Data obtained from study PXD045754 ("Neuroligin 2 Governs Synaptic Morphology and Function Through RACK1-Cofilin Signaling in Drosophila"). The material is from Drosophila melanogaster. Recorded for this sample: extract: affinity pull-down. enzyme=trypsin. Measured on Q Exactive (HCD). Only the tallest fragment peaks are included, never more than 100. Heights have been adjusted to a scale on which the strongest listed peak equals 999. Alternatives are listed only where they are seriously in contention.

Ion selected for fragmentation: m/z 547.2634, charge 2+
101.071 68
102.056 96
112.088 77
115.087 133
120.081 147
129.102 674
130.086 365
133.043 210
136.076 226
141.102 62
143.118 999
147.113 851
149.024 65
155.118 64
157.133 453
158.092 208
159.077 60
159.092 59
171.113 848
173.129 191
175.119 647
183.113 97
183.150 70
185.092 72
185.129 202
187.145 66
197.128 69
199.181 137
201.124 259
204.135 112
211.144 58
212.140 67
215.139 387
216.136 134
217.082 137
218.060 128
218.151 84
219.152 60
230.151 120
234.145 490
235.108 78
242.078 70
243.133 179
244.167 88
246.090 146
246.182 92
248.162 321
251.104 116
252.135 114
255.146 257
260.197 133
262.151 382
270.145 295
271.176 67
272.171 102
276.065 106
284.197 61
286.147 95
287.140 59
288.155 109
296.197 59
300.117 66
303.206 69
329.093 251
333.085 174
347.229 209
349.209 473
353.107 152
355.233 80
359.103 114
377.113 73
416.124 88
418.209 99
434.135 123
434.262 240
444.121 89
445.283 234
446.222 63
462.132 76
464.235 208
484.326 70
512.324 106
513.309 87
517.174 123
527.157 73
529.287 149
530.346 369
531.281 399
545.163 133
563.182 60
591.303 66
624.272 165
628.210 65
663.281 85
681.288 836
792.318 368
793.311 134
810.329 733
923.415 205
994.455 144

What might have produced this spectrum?
VAIEGC(+57.02)DTTK (confidence 0.99)

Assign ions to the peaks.
a2 143.118, y1 147.113, b2 171.113, y6 681.288, y7 810.329, y1-H2O 129.102, y3 349.209, y7-H2O 792.318, y1-NH3 130.086, y2 248.162, Imm-C(cam) 133.043, y4 464.235, y8 923.415, internal GC(+57.02)D 333.085, y5 624.272, y9 994.455, y7-NH3 793.311, internal GC(+57.02)DT 434.135, y2-H2O 230.151, internal C(+57.02)DT-H2O 359.103, Imm-E 102.056, y6-H2O 663.281, internal EGC(+57.02)D 462.132, internal C(+57.02)DT 377.113, y4-H2O 446.222, b3 284.197

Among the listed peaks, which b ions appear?
b2 and b3.